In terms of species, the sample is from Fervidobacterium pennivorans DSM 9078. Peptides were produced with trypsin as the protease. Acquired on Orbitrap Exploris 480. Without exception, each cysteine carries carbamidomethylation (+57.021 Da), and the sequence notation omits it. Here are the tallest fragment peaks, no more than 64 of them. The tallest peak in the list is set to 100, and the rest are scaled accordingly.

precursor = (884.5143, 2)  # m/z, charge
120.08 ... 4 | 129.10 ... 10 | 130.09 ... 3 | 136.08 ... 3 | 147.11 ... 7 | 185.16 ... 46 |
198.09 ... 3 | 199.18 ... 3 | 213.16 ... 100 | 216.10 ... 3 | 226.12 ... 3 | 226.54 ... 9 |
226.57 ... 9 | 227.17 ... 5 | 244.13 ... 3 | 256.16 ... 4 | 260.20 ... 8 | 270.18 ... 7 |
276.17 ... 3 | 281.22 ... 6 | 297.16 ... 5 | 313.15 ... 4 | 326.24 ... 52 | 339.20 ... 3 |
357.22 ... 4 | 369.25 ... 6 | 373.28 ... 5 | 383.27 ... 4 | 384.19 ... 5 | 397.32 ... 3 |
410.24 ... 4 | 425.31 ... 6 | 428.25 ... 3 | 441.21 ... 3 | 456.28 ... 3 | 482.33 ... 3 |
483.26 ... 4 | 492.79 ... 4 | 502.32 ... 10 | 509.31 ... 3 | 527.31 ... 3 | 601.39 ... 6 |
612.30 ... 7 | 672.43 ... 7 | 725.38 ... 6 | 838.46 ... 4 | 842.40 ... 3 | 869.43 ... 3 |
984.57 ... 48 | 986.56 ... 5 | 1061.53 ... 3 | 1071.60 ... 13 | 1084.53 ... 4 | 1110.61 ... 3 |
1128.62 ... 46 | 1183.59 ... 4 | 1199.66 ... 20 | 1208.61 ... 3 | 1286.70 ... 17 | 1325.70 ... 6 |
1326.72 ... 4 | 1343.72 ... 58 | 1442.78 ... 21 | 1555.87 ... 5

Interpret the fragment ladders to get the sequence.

Since the precursor at m/z 884.5143 has charge 2+, its neutral mass is 1767.014 Da.

Start at 19.018 (water plus a proton) and follow the y series from the C-terminus:
y1 147.11: +128.09 = K
y2 260.20: +113.09 = L/I
y3 373.28: +113.08 = L/I
y4 502.32: +129.04 = E
y5 601.39: +99.07 = V
y6 672.43: +71.04 = A
y? 984.57: +312.14 = a gap (residues unknown)
y? 1071.60: +87.03 = S
y? 1128.62: +57.02 = G
y? 1199.66: +71.04 = A
y? 1286.70: +87.04 = S
y? 1343.72: +57.02 = G
y? 1442.78: +99.06 = V
y? 1555.87: +113.09 = L/I
Subtracting the last y ion from MH+: 212.15 = possibly L/I + V

Stepping through the b ions from the N-terminus, beginning from a proton (1.007):
b2 213.16: +212.15 = possibly L/I + V
b3 326.24: +113.08 = L/I
b4 425.31: +99.07 = V
b5 482.33: +57.02 = G

That gives <gap 212.15>LVGSAGS<gap 312.14>AVELLK; these steps do not settle the rest. Each L may be isoleucine.

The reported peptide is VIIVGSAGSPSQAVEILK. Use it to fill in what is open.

212.15 = VI (calculated 212.152)
312.14 = PSQ (calculated 312.143)
The whole peptide comes to 1767.014 Da, against 1767.014 measured.

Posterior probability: 99%
Ions assigned: b2 = 213.16 | y14 = 1343.72 | b3 = 326.24 | y9 = 984.57 | a2 = 185.16 | y11 = 1128.62 | y15 = 1442.78 | y12 = 1199.66 | y13 = 1286.70 | y10 = 1071.60 | y4 = 502.32 | y1-H2O = 129.10 | y2 = 260.20 | int(IVG) = 270.18 | int(PSQAVE) = 612.30 | y1 = 147.11 | y6 = 672.43 | b4 = 425.31 | y14-H2O = 1325.70 | y5 = 601.39 | y16 = 1555.87 | int(PSQA) = 384.19 | int(II) = 227.17 | y3 = 373.28 | int(PSQAV) = 483.26 | int(IIVG) = 383.27 | y9^2 = 492.79 | int(PSQ) = 313.15 | a4 = 397.32 | int(SQ) = 216.10 | y11-H2O = 1110.61 | y1-NH3 = 130.09 | int(SQ-H2O) = 198.09 | int(VGS-H2O) = 226.12 | b5 = 482.33 | int(II-CO) = 199.18 | int(VGS) = 244.13